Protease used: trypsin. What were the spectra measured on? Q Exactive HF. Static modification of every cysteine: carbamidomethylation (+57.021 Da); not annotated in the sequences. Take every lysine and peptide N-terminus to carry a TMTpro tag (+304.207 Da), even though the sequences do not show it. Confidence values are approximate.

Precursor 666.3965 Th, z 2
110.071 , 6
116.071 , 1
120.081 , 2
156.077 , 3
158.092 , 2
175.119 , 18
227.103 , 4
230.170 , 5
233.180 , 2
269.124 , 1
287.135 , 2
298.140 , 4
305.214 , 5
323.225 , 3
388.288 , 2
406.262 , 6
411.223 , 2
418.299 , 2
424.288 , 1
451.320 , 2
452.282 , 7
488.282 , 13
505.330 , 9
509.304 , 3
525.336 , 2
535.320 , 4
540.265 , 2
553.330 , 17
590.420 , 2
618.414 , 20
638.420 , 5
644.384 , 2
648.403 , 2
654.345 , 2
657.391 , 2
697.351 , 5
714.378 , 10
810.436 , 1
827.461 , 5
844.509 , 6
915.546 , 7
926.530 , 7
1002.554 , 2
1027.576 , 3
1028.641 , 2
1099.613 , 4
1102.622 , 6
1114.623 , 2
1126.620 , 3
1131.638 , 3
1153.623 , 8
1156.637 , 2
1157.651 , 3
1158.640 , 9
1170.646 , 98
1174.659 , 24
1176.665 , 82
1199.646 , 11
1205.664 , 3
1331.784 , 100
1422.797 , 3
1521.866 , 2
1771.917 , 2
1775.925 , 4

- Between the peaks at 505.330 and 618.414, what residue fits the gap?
  Peak-to-peak difference 113.084; matches leucine or isoleucine (L/I), residue mass 113.084.

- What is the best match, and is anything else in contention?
  1. TVLPEALER - secure

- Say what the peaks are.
  y(1) at 175.119, y(4) at 488.282, y(6) at 714.378, y(7) at 827.461, y(8) at 926.530, b(1) at 406.262, b(2) at 505.330, b(3) at 618.414, b(5) at 844.509, b(6) at 915.546, y(1)-NH3 at 158.092, y(2)-NH3 at 287.135, y(6)-NH3 at 697.351, y(7)-NH3 at 810.436, a(3) at 590.420, precursor-H2O 2+ at 657.391, precursor at 1331.784, internal PEA at 298.140, internal LPEA at 411.223, internal PEALE at 540.265, intact tag at 305.214

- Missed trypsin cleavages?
  No site was missed.

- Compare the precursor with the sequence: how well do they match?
  Error +0.3 ppm vs. calculated m/z 666.3963.

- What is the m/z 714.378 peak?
  The peak at m/z 714.378 belongs to y(6), i.e. the last 6 residues (PEALER), charge 1+.

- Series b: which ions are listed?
  b1, b2, b3, b5 and b6.